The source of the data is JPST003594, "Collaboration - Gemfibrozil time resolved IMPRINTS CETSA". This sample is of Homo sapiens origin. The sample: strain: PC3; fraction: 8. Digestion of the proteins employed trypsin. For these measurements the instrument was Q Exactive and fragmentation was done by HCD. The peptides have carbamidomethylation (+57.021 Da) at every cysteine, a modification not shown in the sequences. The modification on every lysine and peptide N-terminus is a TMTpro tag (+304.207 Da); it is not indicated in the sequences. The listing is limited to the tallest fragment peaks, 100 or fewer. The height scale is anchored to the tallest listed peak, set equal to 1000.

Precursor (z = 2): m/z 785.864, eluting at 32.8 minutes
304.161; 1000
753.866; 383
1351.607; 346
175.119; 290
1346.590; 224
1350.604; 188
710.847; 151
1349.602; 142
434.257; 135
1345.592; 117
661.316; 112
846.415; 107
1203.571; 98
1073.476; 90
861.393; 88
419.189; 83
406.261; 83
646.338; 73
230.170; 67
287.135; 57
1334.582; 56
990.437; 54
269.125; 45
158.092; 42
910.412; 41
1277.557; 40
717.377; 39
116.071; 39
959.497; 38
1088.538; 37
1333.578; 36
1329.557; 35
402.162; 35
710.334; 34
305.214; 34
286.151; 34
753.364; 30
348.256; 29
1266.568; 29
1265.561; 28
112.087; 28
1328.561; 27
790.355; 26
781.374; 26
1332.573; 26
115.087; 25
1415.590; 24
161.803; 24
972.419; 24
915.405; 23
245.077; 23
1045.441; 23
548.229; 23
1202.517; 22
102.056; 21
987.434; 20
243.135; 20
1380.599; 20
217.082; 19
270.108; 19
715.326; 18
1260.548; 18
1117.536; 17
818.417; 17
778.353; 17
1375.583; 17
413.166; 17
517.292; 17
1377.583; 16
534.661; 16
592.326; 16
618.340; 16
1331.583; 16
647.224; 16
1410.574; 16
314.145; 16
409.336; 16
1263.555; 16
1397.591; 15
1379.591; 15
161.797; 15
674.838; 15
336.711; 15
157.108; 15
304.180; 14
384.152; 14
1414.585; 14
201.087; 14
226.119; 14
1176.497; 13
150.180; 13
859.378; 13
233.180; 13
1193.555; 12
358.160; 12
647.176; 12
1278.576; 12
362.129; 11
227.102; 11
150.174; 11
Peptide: EM(ox)EAELEDER, firm, 99%
Modified residues: oxidation on M2 | Monoisotopic mass: 1569.7153 Da | Matched intensity: 56% | Backbone bonds with an ion: 9 of 9 | Protein's organism: Homo sapiens | Neutral mass: 1569.713 Da
What each peak is: y1 175.119, y2 304.161, y3 419.189, y4 548.229, y5 661.316, y6 790.355, y7 861.393, y8 990.437, b1 434.257, b3 710.334, b4 781.374, b5 910.412, y1-H2O 157.108, y1-NH3 158.092, y2-H2O 286.151, y2-NH3 287.135, y3-NH3 402.162, y8-H2O 972.419, y9-CH4SO 1073.476, b2-CH4SO 517.292, b3-CH4SO 646.338, b4-CH4SO 717.377, b5-CH4SO 846.415, b6-CH4SO 959.497, b7-CH4SO 1088.538, b8-CH4SO 1203.571, a1 406.261, parent-CH4SO^2+ 753.866, internal LED 358.160, imm(E) 102.056, imm(R-NH3) 112.087, whole tag 305.214